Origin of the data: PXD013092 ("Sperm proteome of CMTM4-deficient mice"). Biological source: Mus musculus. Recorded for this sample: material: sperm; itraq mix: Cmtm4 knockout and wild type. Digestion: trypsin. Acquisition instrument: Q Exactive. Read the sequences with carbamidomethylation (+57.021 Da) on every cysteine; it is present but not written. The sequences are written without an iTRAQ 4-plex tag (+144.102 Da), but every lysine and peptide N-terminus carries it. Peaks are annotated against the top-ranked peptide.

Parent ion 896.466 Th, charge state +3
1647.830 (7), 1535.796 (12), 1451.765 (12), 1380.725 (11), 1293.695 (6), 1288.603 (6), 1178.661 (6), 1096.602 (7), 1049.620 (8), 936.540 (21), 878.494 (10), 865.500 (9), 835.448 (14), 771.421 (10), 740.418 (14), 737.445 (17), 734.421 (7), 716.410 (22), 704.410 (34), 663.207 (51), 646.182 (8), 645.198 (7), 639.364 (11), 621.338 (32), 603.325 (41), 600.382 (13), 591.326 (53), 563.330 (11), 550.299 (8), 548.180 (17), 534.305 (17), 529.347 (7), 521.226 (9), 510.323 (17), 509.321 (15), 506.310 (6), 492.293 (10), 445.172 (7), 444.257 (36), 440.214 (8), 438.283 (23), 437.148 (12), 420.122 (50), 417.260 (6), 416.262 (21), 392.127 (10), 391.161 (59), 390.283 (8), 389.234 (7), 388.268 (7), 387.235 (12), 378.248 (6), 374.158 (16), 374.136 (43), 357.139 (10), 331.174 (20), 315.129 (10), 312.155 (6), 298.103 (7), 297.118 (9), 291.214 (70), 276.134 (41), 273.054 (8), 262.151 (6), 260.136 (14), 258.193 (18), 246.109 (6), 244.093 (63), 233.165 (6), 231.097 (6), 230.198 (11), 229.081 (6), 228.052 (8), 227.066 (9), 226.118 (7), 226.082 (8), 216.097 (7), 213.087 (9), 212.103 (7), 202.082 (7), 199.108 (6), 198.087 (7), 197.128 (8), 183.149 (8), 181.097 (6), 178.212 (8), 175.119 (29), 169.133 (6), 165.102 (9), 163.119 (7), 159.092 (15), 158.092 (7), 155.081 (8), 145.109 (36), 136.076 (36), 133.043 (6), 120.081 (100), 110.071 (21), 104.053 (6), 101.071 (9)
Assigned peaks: [(175.12, "y1"), (416.26, "y3"), (529.35, "y4"), (600.38, "y5"), (737.45, "y6"), (865.50, "y7"), (936.54, "y8"), (1049.62, "y9"), (1178.66, "y10"), (1293.70, "y11"), (1380.73, "y12"), (1451.77, "y13"), (260.14, "b1"), (331.17, "b2"), (444.26, "b3"), (591.33, "b4"), (704.41, "b5"), (835.45, "b6"), (158.09, "y1-NH3"), (1647.83, "y15-NH3"), (563.33, "a4"), (101.07, "immonium Q"), (104.05, "immonium M"), (110.07, "immonium H"), (120.08, "immonium F"), (145.11, "intact tag")]
Proposed peptide: DAIFIMTSNVASDEIAQHALQLR, 0.99
Modified residues: only the fixed ones; Elemental formula: C114[13C]3H191N32[15N]O37S; Monoisotopic mass: 2686.3870 Da; Matched intensity: 33%; Bond coverage: 18 of 22; Protein match: Mitochondrial disaggregase (Clpb, Q60649); Taxon: Mus musculus; Precursor neutral mass: 2686.376 Da